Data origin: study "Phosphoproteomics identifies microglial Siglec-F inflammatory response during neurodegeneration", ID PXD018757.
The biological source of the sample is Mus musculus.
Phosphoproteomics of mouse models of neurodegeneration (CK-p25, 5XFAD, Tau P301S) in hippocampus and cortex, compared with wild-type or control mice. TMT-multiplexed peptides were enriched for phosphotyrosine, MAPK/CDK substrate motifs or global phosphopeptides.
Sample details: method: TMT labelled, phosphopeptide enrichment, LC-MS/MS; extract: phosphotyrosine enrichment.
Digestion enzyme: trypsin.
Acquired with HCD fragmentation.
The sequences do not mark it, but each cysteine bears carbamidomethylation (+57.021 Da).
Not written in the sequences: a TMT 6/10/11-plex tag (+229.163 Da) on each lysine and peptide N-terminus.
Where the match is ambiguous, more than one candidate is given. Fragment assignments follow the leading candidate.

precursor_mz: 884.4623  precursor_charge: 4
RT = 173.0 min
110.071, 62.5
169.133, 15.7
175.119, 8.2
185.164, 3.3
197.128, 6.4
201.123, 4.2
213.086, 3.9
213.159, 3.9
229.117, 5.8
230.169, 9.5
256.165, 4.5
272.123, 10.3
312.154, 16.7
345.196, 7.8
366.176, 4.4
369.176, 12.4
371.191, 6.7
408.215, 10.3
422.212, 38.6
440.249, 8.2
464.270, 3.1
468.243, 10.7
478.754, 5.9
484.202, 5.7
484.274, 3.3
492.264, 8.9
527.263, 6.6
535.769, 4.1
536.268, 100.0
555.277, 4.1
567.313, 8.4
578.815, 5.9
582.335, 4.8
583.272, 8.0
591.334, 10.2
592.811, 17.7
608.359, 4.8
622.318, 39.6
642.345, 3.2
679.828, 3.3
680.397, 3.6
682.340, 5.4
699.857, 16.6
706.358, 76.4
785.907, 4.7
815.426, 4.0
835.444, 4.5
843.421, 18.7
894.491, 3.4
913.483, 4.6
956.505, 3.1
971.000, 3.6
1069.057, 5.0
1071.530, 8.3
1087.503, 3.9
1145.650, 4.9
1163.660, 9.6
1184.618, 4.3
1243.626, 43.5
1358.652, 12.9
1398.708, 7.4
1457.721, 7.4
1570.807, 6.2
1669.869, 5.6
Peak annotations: y1 +R (175.12) | y7 (1243.63) | y7²⁺ (622.32) | y8 +D (1358.65) | y8²⁺ (679.83) | y9 +V (1457.72) | y10 +L (1570.81) | y10²⁺ (785.91) | y11 +V (1669.87) | y11²⁺ (835.44) | y13²⁺ +GV (913.48) | y14²⁺ +D (971.00) | y16²⁺ +PV (1069.06) | b1 +D (345.20) | b2 +F (492.26) | b3 +V (591.33) | b4 +D (706.36) | b5 +H (843.42) | b5²⁺ (422.21) | b6 +I (956.51) | b6²⁺ (478.75) | b7 +D (1071.53) | b7²⁺ (536.27) | b8 +L (1184.62) | b8²⁺ (592.81) | b9²⁺ +V (642.35) | b10 +D (1398.71) | b10²⁺ (699.86) | b7-H2O²⁺ (527.26) | a2 (464.27) | a5 (815.43) | int. PV-CO (169.13) | int. LV-CO (185.16) | int. PV (197.13) | int. ID-CO (201.12) | int. DP (213.09) | int. LV (213.16) | int. ID (229.12) | int. GVV (256.17) | int. VDG (272.12) | int. VDP (312.15) | int. DHI (366.18) | int. PVDG (369.18) | int. VDGV (371.19) | int. PVDGV (468.24) | int. PVDGVV (567.31) | Imm-H (110.07) | tag ion (230.17)
Top candidate: DFVDHIDLVDPVDGVVLVDPEY[Phospho]LKER, probability 0.99
Molecular formula: C152[13C]8H251N34[15N]2O51P
Theoretical neutral mass: 3533.8101 Da
Bond coverage: 18 of 25
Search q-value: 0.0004
Protein match: Beta-arrestin-1 (Arrb1, Q8BWG8)
Protein positions: 26-51
Taxon: Mus musculus
Measured neutral mass: 3533.820 Da
Residues whose order the peaks leave open: P11-V12, G14-V15, P20-E25